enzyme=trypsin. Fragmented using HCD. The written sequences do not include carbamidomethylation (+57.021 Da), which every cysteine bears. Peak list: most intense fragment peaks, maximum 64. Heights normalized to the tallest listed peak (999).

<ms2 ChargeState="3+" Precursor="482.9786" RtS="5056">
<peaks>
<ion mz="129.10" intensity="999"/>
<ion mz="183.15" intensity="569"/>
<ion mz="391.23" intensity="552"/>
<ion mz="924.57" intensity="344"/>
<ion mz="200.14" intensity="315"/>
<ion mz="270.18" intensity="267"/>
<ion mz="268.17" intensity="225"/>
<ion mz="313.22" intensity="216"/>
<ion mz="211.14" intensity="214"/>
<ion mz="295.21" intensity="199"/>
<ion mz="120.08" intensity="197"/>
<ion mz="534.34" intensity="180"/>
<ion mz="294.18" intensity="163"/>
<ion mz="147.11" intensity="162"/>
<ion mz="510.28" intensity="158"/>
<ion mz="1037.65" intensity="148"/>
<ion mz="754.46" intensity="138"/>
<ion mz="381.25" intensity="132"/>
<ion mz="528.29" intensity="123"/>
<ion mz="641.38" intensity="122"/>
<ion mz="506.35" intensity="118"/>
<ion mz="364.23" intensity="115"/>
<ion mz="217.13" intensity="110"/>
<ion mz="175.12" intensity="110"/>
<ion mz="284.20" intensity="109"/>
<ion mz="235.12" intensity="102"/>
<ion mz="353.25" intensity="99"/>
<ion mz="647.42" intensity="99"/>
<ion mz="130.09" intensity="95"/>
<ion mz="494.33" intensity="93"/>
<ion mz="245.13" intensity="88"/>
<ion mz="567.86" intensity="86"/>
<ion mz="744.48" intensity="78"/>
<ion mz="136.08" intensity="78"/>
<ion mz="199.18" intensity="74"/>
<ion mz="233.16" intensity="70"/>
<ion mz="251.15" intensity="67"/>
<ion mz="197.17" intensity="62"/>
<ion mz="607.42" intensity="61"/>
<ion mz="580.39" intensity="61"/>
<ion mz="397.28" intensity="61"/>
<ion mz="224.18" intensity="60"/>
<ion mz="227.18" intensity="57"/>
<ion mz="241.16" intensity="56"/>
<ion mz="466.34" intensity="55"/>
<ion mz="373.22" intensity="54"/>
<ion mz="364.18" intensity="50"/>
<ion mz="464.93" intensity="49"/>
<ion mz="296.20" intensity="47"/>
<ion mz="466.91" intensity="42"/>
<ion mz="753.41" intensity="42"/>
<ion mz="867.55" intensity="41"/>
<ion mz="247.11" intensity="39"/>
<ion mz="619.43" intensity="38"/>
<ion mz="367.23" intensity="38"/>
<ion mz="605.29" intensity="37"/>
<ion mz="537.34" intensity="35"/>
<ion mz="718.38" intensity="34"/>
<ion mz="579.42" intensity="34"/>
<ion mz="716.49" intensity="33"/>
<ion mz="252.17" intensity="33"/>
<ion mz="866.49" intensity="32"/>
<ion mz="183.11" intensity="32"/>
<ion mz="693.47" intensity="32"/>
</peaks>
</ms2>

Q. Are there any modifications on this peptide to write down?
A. Negative.

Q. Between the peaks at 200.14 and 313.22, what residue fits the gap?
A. Gap 113.08: leucine or isoleucine (L/I), residue mass 113.08.

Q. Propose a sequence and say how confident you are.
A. AKLPLGLLLHPFK
Confidence in the match: 0.99

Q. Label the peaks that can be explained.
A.
120.08 imm(F)
129.10 y1-18
130.09 y1-17
147.11 y1
183.11 b2-17
200.14 b2
268.17 PLG internal
284.20 LGL internal
294.18 y2
295.21 b3-18
296.20 b3-17
313.22 b3
364.23 LLH internal
373.22 y3-18
381.25 LPLG internal
391.23 y3
397.28 LGLL internal
494.33 PLGLL internal
510.28 y4-18
528.29 y4
567.86 y10^2
580.39 b6
607.42 PLGLLL internal
641.38 y5
693.47 b7
754.46 y6
867.55 y7
924.57 y8
1037.65 y9

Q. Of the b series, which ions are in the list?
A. b2, b3, b6 and b7.